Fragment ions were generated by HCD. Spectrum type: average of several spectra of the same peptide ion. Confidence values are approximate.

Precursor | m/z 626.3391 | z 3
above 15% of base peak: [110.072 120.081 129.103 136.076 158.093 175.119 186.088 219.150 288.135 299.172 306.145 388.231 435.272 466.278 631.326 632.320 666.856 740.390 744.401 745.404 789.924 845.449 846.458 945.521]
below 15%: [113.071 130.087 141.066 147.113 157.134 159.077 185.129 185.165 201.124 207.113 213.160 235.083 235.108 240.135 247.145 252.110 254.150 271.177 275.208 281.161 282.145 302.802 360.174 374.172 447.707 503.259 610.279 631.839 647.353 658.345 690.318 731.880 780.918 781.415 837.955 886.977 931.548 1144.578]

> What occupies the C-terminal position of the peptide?
Residue: arginine (R).

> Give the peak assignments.
y1 +R 175.12; y3 +FL 435.27; y5 +PD 647.35; y7 +KR 931.55; y7^2 466.28; y11^2 666.86; y12^2 +F 740.39; y13^2 +V 789.92; b2 +NA 186.09; b3 +I 299.17; y11-17^2 658.35; y12-17^2 731.88; y13-18^2 780.92; y13-17^2 781.42; y14-17^2 837.96; b3-18 281.16; b3-17 282.15; a2 158.09; a3 271.18; internal AI-28 157.13; internal AI 185.13; internal IV-28 185.17; internal IV 213.16; internal VF-28 219.15; internal VF 247.15; imm(F) 120.08

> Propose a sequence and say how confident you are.
NAIVFATNDKRPDFLR
How sure: 99%

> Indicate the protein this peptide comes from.
Cyclic di-GMP-binding protein (bcsB, P37652), residues 276 to 291.

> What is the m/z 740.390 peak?
The peak at m/z 740.390 comes from y12^2, that is, the last 12 residues (FATNDKRPDFLR), charge 2+.

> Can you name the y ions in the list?
y1, y3, y5, y7, y11, y12 and y13.